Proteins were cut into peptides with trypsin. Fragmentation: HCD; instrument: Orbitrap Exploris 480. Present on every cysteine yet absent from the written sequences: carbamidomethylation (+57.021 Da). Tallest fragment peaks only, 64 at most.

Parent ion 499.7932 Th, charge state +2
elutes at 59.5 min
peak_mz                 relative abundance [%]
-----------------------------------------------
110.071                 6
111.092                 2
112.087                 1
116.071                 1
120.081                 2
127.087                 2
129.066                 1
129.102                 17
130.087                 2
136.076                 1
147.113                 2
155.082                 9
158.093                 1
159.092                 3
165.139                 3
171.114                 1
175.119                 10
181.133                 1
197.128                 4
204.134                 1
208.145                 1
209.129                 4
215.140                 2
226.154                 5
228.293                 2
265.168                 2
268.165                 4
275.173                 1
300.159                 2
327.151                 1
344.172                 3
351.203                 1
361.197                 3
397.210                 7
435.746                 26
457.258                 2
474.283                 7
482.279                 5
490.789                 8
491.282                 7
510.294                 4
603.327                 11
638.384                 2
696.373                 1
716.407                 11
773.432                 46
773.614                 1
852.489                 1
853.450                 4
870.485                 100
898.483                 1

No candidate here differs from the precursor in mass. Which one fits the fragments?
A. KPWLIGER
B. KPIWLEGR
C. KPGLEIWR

KPGLEIWR (C). Compare the matched b and y ions: 5 for A, 5 for B and 10 for C.

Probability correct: 99%
Ions assigned: 112.09 -> Imm-R-NH3; 127.09 -> int PG-CO; 155.08 -> int PG; 158.09 -> y1-NH3; 159.09 -> Imm-W; 171.11 -> int GL; 175.12 -> y1; 208.15 -> b2-H2O; 209.13 -> b2-NH3; 226.15 -> b2; 265.17 -> b3-H2O; 268.17 -> int PGL; 344.17 -> y2-NH3; 361.20 -> y2; 397.21 -> int PGLE; 435.75 -> y7++; 457.26 -> y3-NH3; 474.28 -> y3; 490.79 -> p-H2O++; 491.28 -> p-NH3++; 510.29 -> int PGLEI; 603.33 -> y4; 638.38 -> b6; 696.37 -> int PGLEIW; 716.41 -> y5; 773.43 -> y6; 853.45 -> y7-NH3; 870.49 -> y7